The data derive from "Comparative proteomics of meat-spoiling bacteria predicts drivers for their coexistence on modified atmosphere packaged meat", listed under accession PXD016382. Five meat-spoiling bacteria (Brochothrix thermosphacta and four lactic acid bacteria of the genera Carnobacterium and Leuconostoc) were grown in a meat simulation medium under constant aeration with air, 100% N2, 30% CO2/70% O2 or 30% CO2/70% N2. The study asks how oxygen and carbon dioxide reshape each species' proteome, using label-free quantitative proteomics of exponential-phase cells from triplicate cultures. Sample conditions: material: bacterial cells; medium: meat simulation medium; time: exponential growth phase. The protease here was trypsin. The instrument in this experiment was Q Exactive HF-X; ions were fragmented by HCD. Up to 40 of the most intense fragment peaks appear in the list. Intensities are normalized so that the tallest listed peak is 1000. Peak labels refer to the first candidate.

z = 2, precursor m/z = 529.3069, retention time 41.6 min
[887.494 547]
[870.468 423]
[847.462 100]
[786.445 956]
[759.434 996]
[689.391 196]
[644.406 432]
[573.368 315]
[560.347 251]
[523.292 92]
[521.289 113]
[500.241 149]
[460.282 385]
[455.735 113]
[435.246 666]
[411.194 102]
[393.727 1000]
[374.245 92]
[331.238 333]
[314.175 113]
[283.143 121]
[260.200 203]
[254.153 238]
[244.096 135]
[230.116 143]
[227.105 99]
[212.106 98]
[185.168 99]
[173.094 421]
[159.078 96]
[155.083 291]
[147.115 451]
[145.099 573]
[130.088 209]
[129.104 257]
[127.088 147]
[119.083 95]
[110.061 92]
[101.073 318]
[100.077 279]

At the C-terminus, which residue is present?
Lysine, K.

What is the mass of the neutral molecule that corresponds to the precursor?
1056.599 Da, obtained as 2 × (m/z − 1.00728).

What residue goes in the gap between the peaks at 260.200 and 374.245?
Gap of 114.045 observed, consistent with residue mass 114.043 for asparagine (N).

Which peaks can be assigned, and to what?
393.727 (y7^2) | 786.445 (y7) | 147.115 (y1) | 129.104 (y1-H2O) | 560.347 (y5) | 254.153 (b3-H2O) | 130.088 (y1-NH3) | 260.200 (y2) | 689.391 (y6) | 159.078 (b2) | 374.245 (y3)

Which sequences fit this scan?
1. ASLPESVNLK - near certain, 99%
Further peaks fit a co-eluting peptide: ATQDALEALK (2+), giving 173.094 (b2) | 331.238 (y3) | 460.282 (y4) | 573.368 (y5) | 644.406 (y6) | 759.434 (y7) | 887.494 (y8)